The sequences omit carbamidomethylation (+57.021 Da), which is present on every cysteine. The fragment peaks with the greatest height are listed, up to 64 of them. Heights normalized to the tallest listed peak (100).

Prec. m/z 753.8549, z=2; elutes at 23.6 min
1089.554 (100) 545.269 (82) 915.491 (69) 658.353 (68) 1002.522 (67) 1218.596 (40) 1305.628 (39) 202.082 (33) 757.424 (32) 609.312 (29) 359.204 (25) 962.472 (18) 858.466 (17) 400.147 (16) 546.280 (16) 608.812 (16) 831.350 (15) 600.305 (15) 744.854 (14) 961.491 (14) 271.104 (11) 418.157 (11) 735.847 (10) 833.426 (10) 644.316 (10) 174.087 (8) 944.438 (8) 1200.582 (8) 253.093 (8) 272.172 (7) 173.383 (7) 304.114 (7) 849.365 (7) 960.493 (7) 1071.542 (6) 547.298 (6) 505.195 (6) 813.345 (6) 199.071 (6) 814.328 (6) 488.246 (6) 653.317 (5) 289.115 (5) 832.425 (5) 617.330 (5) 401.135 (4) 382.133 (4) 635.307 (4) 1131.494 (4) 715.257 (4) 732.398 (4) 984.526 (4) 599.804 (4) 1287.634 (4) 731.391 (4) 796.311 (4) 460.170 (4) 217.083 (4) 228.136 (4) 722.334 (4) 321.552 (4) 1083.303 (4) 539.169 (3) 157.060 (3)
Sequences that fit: {"NSSQ[Deamidated]SSGTVIGESPR": 0.99}
Error: -0.4 ppm
Matched intensity: 75%
Bond coverage: 12 of 14
Species: Ferrimicrobium acidiphilum
Order not shown by the fragments: N1-S2, P14-R15
Interpreted peaks:
1089.554 (100) [y11] 545.269 (82) [y5] 915.491 (69) [y9] 658.353 (68) [y6] 1002.522 (67) [y10] 1218.596 (40) [y12] 1305.628 (39) [y13] 202.082 (33) [b2] 757.424 (32) [y7] 609.312 (29) [?] 359.204 (25) [y3] 962.472 (18) [?] 858.466 (17) [y8] 400.147 (16) [b4-H2O] 546.280 (16) [?] 608.812 (16) [?] 831.350 (15) [b9-H2O] 600.305 (15) [?] 744.854 (14) [p-H2O++] 961.491 (14) [?] 271.104 (11) [b3-H2O] 418.157 (11) [b4] 735.847 (10) [?] 833.426 (10) [?] 644.316 (10) [y13-H2O++] 174.087 (8) [a2] 944.438 (8) [b10-H2O] 1200.582 (8) [y12-H2O] 253.093 (8) [?] 272.172 (7) [y2] 173.383 (7) [?] 304.114 (7) [int. SSQ[Deamidated]] 849.365 (7) [b9] 960.493 (7) [?] 1071.542 (6) [y11-H2O] 547.298 (6) [?] 505.195 (6) [?] 813.345 (6) [?] 199.071 (6) [int. SQ[Deamidated]-H2O] 814.328 (6) [?] 488.246 (6) [y4] 653.317 (5) [y13++] 289.115 (5) [b3] 832.425 (5) [?] 617.330 (5) [?] 401.135 (4) [b4-NH3] 382.133 (4) [?] 635.307 (4) [?] 1131.494 (4) [?] 715.257 (4) [?] 732.398 (4) [?] 984.526 (4) [?] 599.804 (4) [?] 1287.634 (4) [?] 731.391 (4) [?] 796.311 (4) [?] 460.170 (4) [?] 217.083 (4) [int. SQ[Deamidated]] 228.136 (4) [?] 722.334 (4) [?] 321.552 (4) [?] 1083.303 (4) [?] 539.169 (3) [?] 157.060 (3) [?]

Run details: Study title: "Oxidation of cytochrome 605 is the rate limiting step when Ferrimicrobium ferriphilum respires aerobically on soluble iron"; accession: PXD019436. This one is from Ferrimicrobium acidiphilum DSM 19497. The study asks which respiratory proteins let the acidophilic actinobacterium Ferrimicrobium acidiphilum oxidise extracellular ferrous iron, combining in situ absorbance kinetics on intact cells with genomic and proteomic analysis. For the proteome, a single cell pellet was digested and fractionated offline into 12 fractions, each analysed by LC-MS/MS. Proteins were subjected to digestion with trypsin. Mass spectrometer: Orbitrap Fusion. Fragmentation method: HCD.